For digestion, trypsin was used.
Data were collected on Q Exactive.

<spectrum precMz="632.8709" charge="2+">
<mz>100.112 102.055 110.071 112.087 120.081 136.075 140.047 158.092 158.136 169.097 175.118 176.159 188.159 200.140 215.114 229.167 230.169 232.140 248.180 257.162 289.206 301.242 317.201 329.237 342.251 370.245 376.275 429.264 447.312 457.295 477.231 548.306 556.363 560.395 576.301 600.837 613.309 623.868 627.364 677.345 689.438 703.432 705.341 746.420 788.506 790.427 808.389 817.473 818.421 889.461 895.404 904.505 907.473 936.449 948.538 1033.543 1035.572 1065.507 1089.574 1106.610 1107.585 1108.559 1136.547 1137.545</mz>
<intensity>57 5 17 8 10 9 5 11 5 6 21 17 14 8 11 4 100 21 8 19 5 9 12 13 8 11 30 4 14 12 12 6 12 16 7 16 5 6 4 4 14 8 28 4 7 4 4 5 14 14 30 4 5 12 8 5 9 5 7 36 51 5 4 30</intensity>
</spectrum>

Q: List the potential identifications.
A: (tmt)-SC(cam)VELAK(tmt) 99%

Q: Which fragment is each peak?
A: imm(E) at 102.06 | intact tag at 230.17 | a1 at 289.21 | b1 at 317.20 | y1 at 376.28 | y2 at 447.31 | b2 at 477.23 | a3 at 548.31 | y3 at 560.40 | b3 at 576.30 | parent-18^2 at 623.87 | a4 at 677.35 | y4 at 689.44 | b4 at 705.34 | y5 at 788.51 | a5 at 790.43 | b5 at 818.42 | b6 at 889.46 | y6 at 948.54

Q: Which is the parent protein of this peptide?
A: Serine/threonine kinase-like domain-containing protein STKLD1 (NEMVEDRAFT_v1g204287, A7RZ36), residues 245 to 251.

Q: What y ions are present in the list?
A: y1, y2, y3, y4, y5 and y6.

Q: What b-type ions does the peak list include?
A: b1, b2, b3, b4, b5 and b6.

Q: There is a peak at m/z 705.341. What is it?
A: You are looking at b4 at m/z 705.341, which corresponds to the first 4 residues (SCVE), charge 1+.